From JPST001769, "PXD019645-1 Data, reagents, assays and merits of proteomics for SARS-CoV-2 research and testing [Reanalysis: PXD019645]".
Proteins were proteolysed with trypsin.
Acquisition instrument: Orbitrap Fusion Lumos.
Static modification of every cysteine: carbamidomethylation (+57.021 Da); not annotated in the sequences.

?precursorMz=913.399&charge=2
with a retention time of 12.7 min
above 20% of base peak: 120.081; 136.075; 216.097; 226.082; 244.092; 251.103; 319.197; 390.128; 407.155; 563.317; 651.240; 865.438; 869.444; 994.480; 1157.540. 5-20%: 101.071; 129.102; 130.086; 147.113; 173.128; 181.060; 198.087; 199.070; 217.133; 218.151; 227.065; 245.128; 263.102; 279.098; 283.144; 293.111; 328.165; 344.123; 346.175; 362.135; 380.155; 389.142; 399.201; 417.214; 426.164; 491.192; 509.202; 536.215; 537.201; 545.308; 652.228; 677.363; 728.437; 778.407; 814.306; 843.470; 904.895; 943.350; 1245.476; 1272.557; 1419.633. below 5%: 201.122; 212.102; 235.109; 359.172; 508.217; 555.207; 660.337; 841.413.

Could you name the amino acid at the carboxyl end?
That is lysine (K).

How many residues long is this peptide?
Length: 15 residues.

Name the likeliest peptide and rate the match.
QDYFDYESTNPFTAK (secure)

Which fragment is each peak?
147.113 y1 | 218.151 y2 | 319.197 y3 | 563.317 y5 | 677.363 y6 | 778.407 y7 | 865.438 y8 | 994.480 y9 | 1157.540 y10 | 1419.633 y12 | 244.092 b2 | 407.155 b3 | 129.102 y1-H2O | 130.086 y1-NH3 | 201.122 y2-NH3 | 545.308 y5-H2O | 660.337 y6-NH3 | 226.082 b2-H2O | 227.065 b2-NH3 | 389.142 b3-H2O | 390.128 b3-NH3 | 536.215 b4-H2O | 537.201 b4-NH3 | 651.240 b5-H2O | 652.228 b5-NH3 | 814.306 b6-H2O | 943.350 b7-H2O | 1245.476 b10-H2O | 101.071 a1 | 216.097 a2 | 212.102 internal NP | 217.133 internal PF-CO | 235.109 internal FD-CO | 245.128 internal PF | 251.103 internal DY-CO | 263.102 internal FD | 279.098 internal DY | 293.111 internal YE | 328.165 internal PFT-H2O | 346.175 internal PFT | 359.172 internal NPF | 417.214 internal PFTA | 426.164 internal DYF | 555.207 internal FDYE | 120.081 imm(F) | 136.075 imm(Y)

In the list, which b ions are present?
b2 and b3.

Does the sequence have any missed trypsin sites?
There are none.